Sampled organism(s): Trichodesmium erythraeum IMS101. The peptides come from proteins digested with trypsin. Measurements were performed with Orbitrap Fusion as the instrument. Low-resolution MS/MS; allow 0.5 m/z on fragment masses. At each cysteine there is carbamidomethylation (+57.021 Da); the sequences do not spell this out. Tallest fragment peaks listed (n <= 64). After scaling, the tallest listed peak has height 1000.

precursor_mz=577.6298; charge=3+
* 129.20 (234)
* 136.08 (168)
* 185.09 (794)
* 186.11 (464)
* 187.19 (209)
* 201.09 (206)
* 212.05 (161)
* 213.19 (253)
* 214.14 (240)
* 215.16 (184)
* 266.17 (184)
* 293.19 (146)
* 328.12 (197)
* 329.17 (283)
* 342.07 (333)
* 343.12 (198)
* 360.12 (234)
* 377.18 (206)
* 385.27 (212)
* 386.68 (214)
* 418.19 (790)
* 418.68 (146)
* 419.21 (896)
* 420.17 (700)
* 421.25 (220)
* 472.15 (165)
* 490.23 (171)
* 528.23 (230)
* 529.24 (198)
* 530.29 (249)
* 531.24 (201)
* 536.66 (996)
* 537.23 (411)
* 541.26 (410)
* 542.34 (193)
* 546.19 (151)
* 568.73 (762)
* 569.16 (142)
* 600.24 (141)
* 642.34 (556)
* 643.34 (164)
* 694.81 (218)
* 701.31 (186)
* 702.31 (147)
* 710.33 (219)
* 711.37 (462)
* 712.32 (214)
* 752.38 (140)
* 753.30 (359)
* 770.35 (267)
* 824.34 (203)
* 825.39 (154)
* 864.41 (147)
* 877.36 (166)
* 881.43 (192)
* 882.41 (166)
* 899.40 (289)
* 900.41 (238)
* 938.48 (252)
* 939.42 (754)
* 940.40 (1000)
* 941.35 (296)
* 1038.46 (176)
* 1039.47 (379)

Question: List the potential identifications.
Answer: QTM[+15.9949]IQTLEQTGVTHK (prob. 99%)

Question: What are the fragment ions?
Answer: 212.05 is b(2)-18, 266.17 is y(2)-18, 360.12 is b(3)-17 or b(6)^2, 377.18 is b(3), 385.27 is y(3), 472.15 is b(4)-18 or b(8)-18^2, 490.23 is b(4), 541.26 is y(5), 542.34 is y(5) iso1, 600.24 is b(5)-18, 642.34 is y(6), 643.34 is y(6) iso1, 701.31 is b(6)-18, 770.35 is y(7), 899.40 is y(8)